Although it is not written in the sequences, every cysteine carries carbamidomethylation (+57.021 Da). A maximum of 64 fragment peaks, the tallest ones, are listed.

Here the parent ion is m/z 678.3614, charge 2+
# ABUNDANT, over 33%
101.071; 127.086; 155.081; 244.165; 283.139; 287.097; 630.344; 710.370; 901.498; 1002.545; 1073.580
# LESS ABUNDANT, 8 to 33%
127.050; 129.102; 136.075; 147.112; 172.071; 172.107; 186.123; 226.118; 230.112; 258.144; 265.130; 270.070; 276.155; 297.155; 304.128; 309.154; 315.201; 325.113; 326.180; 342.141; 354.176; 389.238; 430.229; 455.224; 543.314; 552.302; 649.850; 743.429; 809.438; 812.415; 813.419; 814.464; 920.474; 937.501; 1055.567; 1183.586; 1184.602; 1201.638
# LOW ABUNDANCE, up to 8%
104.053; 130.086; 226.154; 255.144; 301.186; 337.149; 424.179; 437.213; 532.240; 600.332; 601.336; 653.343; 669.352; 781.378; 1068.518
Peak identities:
147.112: y1
244.165: y2
315.201: y3
430.229: y4
543.314: y5
630.344: y6
743.429: y7
814.464: y8
901.498: y9
1002.545: y10
1073.580: y11
1201.638: y12
649.850: y13(2+)
155.081: b2
283.139: b3
354.176: b4
455.224: b5
129.102: y1-H2O
130.086: y1-NH3
226.154: y2-H2O
1055.567: y11-H2O
1184.602: y12-NH3
265.130: b3-H2O
337.149: b4-NH3
437.213: b5-H2O
127.086: a2
255.144: a3
326.180: a4
669.352: prec-H2O(2+)
226.118: int PQ
297.155: int PQA
101.071: immonium Q
What it could be:
  GPQATSALSLDAPK (confidence 0.99)
Molecular formula: C58H98N16O21
Calculated mass: 1354.7092 Da
Precursor error: -0.7 ppm
Backbone bonds with an ion: 13 of 13
Observed mass: 1354.708 Da
Another precursor seems to contribute: GNDMQVGTYIEK, 2+, precursor 677.82. Ions: b2 172.071, y2 276.155, b3 287.097, y3 389.238, y4 552.302, y6 710.370, y7 809.438, y8 937.501

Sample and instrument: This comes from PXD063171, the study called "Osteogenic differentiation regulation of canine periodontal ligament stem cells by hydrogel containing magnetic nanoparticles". The sample under study is from Canis lupus lupus. Conditions of this sample: material: periodontal ligament stem cells. The protein sample was treated with trypsin for digestion. The peptides were measured on Q Exactive.